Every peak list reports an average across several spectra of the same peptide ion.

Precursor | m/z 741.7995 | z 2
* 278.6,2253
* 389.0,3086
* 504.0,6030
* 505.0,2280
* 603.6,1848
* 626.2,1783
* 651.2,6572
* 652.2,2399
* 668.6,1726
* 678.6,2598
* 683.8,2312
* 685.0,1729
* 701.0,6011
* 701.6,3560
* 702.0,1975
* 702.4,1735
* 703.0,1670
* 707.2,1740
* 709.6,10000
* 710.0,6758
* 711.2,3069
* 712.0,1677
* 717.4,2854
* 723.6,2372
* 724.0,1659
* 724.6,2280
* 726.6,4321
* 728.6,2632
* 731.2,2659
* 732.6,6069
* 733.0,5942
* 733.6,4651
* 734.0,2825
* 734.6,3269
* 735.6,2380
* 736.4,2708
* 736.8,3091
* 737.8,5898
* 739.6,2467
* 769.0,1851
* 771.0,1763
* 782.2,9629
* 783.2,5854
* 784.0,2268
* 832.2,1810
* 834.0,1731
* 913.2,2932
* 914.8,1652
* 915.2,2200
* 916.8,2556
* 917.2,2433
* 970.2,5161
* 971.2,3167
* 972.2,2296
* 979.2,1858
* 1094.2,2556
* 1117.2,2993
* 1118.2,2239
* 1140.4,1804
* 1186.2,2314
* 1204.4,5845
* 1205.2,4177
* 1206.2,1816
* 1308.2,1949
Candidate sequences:
* M(ox)MSM(ox)GMMFDTIR - 60%
* MM(ox)SM(ox)GMMFDTIR - 35%
Identified fragments, assuming the first:
* 389.0 = y3
* 504.0 = y4
* 651.2 = y5
* 782.2 = y6
* 913.2 = y7
* 970.2 = y8
* 1117.2 = y9
* 1204.4 = y10
* 701.0 = b6
* 832.2 = b7
* 979.2 = b8
* 1094.2 = b9
* 1308.2 = b11
* 732.6 = p-H2O 2+
* 505.0 = y4 isotope
* 652.2 = y5 isotope
* 783.2 = y6 isotope
* 971.2 = y8 isotope
* 1118.2 = y9 isotope

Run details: Derived from Danio rerio. Method used for fragmentation: CID. Fragment tolerance: 0.5 m/z.